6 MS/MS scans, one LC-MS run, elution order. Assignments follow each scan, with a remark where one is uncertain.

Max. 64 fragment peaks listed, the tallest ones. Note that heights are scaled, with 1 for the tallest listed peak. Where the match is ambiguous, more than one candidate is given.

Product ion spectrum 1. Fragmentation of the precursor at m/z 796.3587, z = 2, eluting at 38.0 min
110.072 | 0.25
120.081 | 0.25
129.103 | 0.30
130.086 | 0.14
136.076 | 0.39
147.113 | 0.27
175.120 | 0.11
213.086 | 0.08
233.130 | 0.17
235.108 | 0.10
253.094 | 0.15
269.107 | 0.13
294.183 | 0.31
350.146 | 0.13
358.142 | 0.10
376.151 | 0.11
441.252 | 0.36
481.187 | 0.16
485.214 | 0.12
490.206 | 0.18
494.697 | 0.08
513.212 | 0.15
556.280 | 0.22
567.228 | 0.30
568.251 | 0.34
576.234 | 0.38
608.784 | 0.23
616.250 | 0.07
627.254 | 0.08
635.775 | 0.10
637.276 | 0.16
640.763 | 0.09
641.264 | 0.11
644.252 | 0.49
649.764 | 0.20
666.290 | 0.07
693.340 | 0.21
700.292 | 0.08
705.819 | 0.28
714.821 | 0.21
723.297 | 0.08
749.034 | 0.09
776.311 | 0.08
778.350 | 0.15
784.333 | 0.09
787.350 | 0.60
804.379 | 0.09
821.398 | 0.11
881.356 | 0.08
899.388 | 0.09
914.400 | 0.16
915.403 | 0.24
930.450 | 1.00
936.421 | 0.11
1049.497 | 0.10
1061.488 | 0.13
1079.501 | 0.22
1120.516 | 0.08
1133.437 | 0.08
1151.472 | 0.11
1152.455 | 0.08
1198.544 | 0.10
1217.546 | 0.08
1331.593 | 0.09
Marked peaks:
| m/z | ion |
|---|---|
| 787.350 | precursor-18^2 |
| 136.076 | imm. Y |
| 576.234 | b9^2 |
| 441.252 | y3 |
| 294.183 | y2 |
| 129.103 | y1-18 |
| 567.228 | b9-18^2 |
| 705.819 | y11-18^2 |
| 147.113 | y1 |
| 110.072 | imm. H |
| 120.081 | imm. F |
| 608.784 | y9^2 |
| 1079.501 | y8 |
| 556.280 | y4 |
| 693.340 | y5 |
| 714.821 | y11^2 |
| 649.764 | b10^2 |
| 233.130 | a2 |
| 253.094 | DH internal |
| 513.212 | b4 |
| 130.086 | y1-17 |
| 1061.488 | y8-18 |
| 350.146 | PDH internal |
| 485.214 | a4 |
| 1151.472 | b9 |
| 376.151 | b3 |
| 641.264 | b10-17^2 |
| 1198.544 | y9-18 |
| 358.142 | b3-18 |
| 1331.593 | y10 |
| 899.388 | b7 |
| 640.763 | b10-18^2 |
| 804.379 | y6 |
| 881.356 | b7-18 |
| 213.086 | PD internal |
| 1133.437 | b9-18 |
| 723.297 | b11^2 |
| 666.290 | y10^2 |
Match: YPDHM(+15.99)KQ(-17.03)HDFFK
Confidence in the match: 65%
Precursor neutral mass: 1590.703 Da

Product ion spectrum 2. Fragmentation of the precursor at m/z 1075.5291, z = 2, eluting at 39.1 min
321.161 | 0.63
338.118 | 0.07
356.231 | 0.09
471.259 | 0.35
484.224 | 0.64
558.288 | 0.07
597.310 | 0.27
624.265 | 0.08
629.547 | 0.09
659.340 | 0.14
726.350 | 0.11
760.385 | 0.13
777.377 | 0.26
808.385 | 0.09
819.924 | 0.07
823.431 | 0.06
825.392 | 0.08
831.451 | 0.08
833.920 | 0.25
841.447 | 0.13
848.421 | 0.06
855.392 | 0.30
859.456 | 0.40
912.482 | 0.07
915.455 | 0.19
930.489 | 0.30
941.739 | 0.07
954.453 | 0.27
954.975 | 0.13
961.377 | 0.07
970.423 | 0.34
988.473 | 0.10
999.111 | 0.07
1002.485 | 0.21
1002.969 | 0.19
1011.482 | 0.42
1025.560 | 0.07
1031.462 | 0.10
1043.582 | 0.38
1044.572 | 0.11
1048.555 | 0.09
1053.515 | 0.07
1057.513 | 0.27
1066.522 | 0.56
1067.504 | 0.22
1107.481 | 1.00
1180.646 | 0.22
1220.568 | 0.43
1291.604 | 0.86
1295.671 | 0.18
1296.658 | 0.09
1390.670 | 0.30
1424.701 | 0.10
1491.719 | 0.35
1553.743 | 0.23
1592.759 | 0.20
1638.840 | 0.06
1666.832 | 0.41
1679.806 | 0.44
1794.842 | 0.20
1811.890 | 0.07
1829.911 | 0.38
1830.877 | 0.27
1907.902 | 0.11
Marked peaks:
| m/z | ion |
|---|---|
| 1107.481 | y8 |
| 1291.604 | y10 |
| 484.224 | y3 |
| 321.161 | y2 |
| 1066.522 | precursor-18^2 |
| 1679.806 | y14 |
| 1220.568 | y9 |
| 1011.482 | y17^2 |
| 1666.832 | b15 |
| 859.456 | b8 |
| 1043.582 | b10 |
| 1829.911 | b16 |
| 471.259 | b4 |
| 1491.719 | y12 |
| 970.423 | y7 |
| 930.489 | b9 |
| 855.392 | y6 |
| 1390.670 | y11 |
| 954.453 | y16^2 |
| 597.310 | y4 |
| 777.377 | b14^2 |
| 833.920 | b15^2 |
| 1553.743 | b14 |
| 1180.646 | b11 |
| 1002.485 | b17^2 |
| 1592.759 | y13 |
| 1794.842 | y15 |
| 915.455 | b16^2 |
| 1002.969 | y17-17^2 |
| 1295.671 | b12 |
| 659.340 | b6 |
| 760.385 | b7 |
| 841.447 | b8-18 |
| 1907.902 | y16 |
| 726.350 | y5 |
| 1424.701 | b13 |
| 356.231 | b3 |
| 338.118 | YC(+71.04) internal |
| 1025.560 | b10-18 |
| 558.288 | b5 |
| 1811.890 | b16-18 |
| 912.482 | b9-18 |
| 1638.840 | a15 |
Match: KNLDSTTVAIHDEEIYC(+71.04)K
Confidence in the match: 75%
Precursor neutral mass: 2149.044 Da

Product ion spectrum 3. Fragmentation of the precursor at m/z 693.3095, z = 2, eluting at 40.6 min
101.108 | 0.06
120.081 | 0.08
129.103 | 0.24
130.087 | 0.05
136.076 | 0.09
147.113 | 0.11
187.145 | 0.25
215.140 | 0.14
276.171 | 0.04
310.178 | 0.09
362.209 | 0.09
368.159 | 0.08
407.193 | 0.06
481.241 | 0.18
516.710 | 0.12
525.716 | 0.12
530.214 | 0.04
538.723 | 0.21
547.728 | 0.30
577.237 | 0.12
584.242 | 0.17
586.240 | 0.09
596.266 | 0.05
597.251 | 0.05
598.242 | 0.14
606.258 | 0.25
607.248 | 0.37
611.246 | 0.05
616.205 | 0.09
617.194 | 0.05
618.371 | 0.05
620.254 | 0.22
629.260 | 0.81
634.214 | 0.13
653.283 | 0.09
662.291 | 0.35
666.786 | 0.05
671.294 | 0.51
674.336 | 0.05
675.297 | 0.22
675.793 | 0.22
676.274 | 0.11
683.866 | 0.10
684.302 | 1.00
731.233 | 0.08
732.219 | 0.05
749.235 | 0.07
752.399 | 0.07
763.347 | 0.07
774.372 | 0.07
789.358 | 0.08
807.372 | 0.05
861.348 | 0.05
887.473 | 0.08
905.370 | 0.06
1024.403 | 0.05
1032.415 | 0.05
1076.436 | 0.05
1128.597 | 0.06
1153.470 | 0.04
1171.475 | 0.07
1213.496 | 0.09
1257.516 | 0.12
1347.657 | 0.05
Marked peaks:
| m/z | ion |
|---|---|
| 684.302 | precursor-18^2 |
| 187.145 | a2 |
| 129.103 | y1-18 |
| 620.254 | b10^2 |
| 538.723 | b9^2 |
| 481.241 | y4 |
| 215.140 | b2 |
| 634.214 | y5 |
| 577.237 | y9-18^2 |
| 147.113 | y1 |
| 616.205 | y5-18 |
| 586.240 | y9^2 |
| 310.178 | y2 |
| 362.209 | b3 |
| 136.076 | imm. Y |
| 120.081 | imm. F |
| 731.233 | y6-18 |
| 749.235 | y6 |
| 752.399 | b6 |
| 1171.475 | y9 |
| 905.370 | b7 |
| 407.193 | y3-17 |
| 101.108 | imm. K |
| 1076.436 | b9 |
| 732.219 | y6-17 |
| 611.246 | b10-18^2 |
| 1024.403 | y8 |
| 617.194 | y5-17 |
| 130.087 | y1-17 |
| 1153.470 | y9-18 |
| 530.214 | b9-17^2 |
| 276.171 | FK internal |
Match: TIFFKDDGNYK with a calcium ion in place of two protons (+37.947 Da); the site is not settled
Confidence in the match: 90%
Species: Aequorea victoria
Precursor neutral mass: 1384.604 Da

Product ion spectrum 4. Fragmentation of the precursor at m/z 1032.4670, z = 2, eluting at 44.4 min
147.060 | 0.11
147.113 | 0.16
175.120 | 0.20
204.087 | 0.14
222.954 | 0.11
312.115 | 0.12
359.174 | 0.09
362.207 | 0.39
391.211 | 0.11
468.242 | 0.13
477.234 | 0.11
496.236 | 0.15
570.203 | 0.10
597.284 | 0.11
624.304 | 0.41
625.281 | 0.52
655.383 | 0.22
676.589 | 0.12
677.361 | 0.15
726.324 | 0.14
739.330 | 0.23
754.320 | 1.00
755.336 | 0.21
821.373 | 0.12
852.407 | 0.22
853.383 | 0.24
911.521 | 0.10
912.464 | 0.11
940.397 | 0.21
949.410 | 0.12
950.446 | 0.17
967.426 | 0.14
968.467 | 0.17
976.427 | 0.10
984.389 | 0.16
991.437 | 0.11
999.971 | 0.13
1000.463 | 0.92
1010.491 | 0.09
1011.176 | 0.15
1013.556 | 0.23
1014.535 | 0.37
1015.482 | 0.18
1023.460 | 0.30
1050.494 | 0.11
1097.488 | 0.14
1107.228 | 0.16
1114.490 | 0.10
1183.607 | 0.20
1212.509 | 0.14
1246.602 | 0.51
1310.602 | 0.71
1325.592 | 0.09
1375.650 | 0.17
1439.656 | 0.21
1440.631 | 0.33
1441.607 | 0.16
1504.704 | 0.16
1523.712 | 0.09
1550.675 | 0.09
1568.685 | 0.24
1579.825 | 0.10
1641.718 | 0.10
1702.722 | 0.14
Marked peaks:
| m/z | ion |
|---|---|
| 754.320 | b6 |
| 1000.463 | precursor-64^2 |
| 1310.602 | y11 |
| 625.281 | b5 |
| 1246.602 | y11-64 |
| 624.304 | y5 |
| 362.207 | y3 |
| 1440.631 | b12 |
| 1023.460 | precursor-18^2 |
| 853.383 | y14^2 |
| 1568.685 | y13 |
| 739.330 | y6 |
| 852.407 | y7 |
| 1439.656 | y12 |
| 940.397 | y15^2 |
| 950.446 | b8 |
| 1375.650 | y12-64 |
| 147.113 | y1 |
| 496.236 | b4 |
| 967.426 | y8 |
| 1097.488 | b9 |
| 726.324 | a6 |
| 1212.509 | b10 |
| 1702.722 | b14 |
| 468.242 | a4 |
| 312.115 | C(+71.04)H internal |
| 821.373 | y14-64^2 |
| 477.234 | y4 |
| 597.284 | a5 |
| 1114.490 | y9 |
| 570.203 | C(+71.04)HEE internal |
| 1550.675 | y13-18 |
| 1325.592 | b11 |
| 359.174 | b3 |
Match: IAC(+71.04)HEEPVM(+15.99)DLDFDSQK
Confidence in the match: 70%
Precursor neutral mass: 2062.919 Da

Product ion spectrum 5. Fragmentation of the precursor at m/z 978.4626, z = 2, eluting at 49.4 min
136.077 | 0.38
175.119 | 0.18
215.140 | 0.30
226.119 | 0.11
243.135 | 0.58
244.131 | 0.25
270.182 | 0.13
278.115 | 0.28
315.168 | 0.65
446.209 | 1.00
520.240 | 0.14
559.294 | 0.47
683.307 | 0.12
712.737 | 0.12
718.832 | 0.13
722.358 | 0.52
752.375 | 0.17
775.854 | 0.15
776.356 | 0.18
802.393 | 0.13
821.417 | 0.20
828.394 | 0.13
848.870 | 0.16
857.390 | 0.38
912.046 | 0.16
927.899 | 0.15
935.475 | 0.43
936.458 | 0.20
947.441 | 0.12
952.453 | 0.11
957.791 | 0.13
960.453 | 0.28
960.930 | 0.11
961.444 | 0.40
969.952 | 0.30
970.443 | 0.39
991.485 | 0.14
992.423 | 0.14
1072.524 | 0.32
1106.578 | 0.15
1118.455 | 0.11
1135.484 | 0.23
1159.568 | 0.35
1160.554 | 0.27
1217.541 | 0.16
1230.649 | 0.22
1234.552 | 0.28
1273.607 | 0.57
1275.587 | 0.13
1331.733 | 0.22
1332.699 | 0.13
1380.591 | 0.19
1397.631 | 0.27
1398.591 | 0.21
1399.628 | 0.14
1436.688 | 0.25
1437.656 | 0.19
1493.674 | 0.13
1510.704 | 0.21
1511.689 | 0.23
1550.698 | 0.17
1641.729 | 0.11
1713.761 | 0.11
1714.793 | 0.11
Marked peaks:
| m/z | ion |
|---|---|
| 446.209 | y4 |
| 315.168 | y3 |
| 243.135 | b2 |
| 1273.607 | y11 |
| 722.358 | y6 |
| 559.294 | y5 |
| 935.475 | y8 |
| 857.390 | y14^2 |
| 136.077 | imm. Y |
| 1159.568 | y10 |
| 1072.524 | y9 |
| 969.952 | precursor-17^2 |
| 215.140 | a2 |
| 1234.552 | b10 |
| 278.115 | YN internal |
| 1397.631 | b11 |
| 244.131 | y2 |
| 1436.688 | y12 |
| 1135.484 | b9 |
| 1510.704 | b12 |
| 821.417 | y7 |
| 1380.591 | b11-17 |
| 776.356 | y13^2 iso1 |
| 1550.698 | y13 |
| 1217.541 | b10-17 |
| 848.870 | y14-17^2 |
| 775.854 | y13^2 |
| 520.240 | b4 |
| 1493.674 | b12-17 |
| 718.832 | y12^2 |
| 683.307 | b5 |
| 226.119 | y2-18 |
| 1713.761 | y14 |
| 1641.729 | b13 |
| 1118.455 | b9-17 |
Match: LEYNYNSHNVYIMAD(-18.01)K
Confidence in the match: 90%
Mods: dehydration on D15
Precursor mass error: +11.4 ppm
Cleavages seen: 13 of 15
Species: Aequorea victoria
Precursor neutral mass: 1954.911 Da

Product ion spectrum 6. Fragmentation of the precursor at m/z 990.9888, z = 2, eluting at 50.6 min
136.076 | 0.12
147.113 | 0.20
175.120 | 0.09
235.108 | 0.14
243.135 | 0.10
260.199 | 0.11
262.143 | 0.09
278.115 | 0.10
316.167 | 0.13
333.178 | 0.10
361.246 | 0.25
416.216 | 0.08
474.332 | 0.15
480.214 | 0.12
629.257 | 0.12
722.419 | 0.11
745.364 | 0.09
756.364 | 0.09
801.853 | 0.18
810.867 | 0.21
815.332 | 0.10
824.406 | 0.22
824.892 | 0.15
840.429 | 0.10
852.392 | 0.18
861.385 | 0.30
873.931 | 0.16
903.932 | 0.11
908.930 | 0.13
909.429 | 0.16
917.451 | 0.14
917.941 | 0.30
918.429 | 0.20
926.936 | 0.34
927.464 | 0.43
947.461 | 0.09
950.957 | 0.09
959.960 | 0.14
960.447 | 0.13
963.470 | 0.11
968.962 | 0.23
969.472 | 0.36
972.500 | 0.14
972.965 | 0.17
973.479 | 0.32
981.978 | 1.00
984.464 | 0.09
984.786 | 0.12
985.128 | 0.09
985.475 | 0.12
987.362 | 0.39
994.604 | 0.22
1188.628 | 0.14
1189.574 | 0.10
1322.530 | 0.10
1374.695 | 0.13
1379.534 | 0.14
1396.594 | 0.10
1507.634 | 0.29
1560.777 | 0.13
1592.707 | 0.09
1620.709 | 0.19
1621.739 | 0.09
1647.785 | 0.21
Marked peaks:
| m/z | ion |
|---|---|
| 981.978 | precursor-18^2 |
| 987.362 | b10 |
| 917.941 | b18^2 |
| 861.385 | b17^2 |
| 1507.634 | b15 |
| 361.246 | y3 |
| 994.604 | y9 |
| 824.406 | y16^2 |
| 1647.785 | y16 |
| 810.867 | b16^2 |
| 147.113 | y1 |
| 1620.709 | b16 |
| 801.853 | b16-18^2 |
| 852.392 | b17-18^2 |
| 909.429 | b18-17^2 |
| 873.931 | y17^2 |
| 474.332 | y4 |
| 1379.534 | b14 |
| 235.108 | b2 |
| 917.451 | y18^2 |
| 908.930 | b18-18^2 |
| 316.167 | b3-18 |
| 1560.777 | y15 |
| 136.076 | imm. Y |
| 629.257 | b6 |
| 260.199 | y2 |
| 1322.530 | b13 |
| 815.332 | b8 |
Match: FSVSGEGEGDATYGKLTLK with a sodium ion in place of a proton (+21.982 Da); the site is not settled
Confidence in the match: 90%
Species: Aequorea victoria
Precursor neutral mass: 1979.963 Da

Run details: In terms of species, the sample is from Homo sapiens. The study asks how tyrosine phosphorylation of RIPK1 regulates TNF-induced cell death and inflammation. For the proteomics part, Flag-tagged human RIPK1 was overexpressed in HEK293T cells and immunoprecipitated to identify associated proteins, including candidate kinases, by LC-MS/MS of excised gel bands. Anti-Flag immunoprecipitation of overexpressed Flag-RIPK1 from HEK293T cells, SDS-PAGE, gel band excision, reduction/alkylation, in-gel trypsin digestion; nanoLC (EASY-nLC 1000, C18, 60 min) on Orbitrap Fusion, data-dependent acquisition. Proteins were subjected to digestion with trypsin. The instrument in this experiment was Orbitrap Fusion; ions were fragmented by HCD.